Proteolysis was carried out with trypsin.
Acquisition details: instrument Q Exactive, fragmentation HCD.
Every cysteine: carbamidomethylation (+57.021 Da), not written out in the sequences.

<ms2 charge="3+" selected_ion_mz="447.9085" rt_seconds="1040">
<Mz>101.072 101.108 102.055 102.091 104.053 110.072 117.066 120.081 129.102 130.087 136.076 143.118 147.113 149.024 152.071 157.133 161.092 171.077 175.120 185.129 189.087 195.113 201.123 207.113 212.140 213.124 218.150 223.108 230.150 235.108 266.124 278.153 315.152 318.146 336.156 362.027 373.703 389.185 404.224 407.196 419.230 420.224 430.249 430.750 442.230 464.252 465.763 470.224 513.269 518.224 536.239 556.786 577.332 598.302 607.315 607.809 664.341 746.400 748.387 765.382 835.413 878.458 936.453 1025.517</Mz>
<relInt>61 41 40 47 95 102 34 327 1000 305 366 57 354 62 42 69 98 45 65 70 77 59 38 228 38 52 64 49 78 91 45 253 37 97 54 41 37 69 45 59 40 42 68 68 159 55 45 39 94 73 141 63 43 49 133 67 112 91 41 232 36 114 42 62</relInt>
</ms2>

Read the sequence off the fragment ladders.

The neutral mass calculated from the precursor m/z 447.9085 and charge 3+ is 1340.704 Da.

y series read C-terminus first; origin at water plus a proton (19.018):
y1 147.113: +128.095 = K
y2 278.153: +131.040 = M
y3 407.196: +129.043 = E
y4 536.239: +129.043 = E
y5 664.341: +128.102 = K
y6 765.382: +101.041 = T
y7 878.458: +113.076 = L/I
y8 1025.517: +147.059 = F
The last y ion falls 316.19 short of MH+, which corresponds to residues not identified by this step

b series, read from the N-terminus, starting from a proton (1.007):
b2 230.150: +229.143 = a gap that fits K + T (order open)
b4 464.252: +234.102 = a gap that fits A + Y, or F + S, or H + P (order open)
b5 577.332: +113.080 = L/I

Given the precursor mass, the b ion at 230.150 and the y ion at 1025.517 break bonds that are 87.05 apart: S

Result: (229.143 Da)SFLTKEEMK, incomplete where a mass is shown. Read L as L or I.

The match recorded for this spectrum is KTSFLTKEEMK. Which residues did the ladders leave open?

- KT: calculated 229.143, observed 229.143
The peptide's calculated mass is 1340.701 Da.

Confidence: very strong
Peak assignments: y1 (147.113), y2 (278.153), y3 (407.196), y4 (536.239), y5 (664.341), y6 (765.382), y7 (878.458), y8 (1025.517), y8^2+ (513.269), y9^2+ (556.786), y10^2+ (607.315), b2 (230.150), b4 (464.252), b5 (577.332), b10^2+ (598.302), y1-H2O (129.102), y1-NH3 (130.087), y3-H2O (389.185), y4-H2O (518.224), b2-H2O (212.140), b2-NH3 (213.124), a1 (101.108), prec-NH3^3+ (442.230), internal TS-CO (161.092), internal TS-H2O (171.077), internal TS (189.087), internal SF-CO (207.113), internal SF (235.108), internal TSF-H2O (318.146), internal TSF (336.156), imm(E) (102.055), imm(M) (104.053), imm(F) (120.081)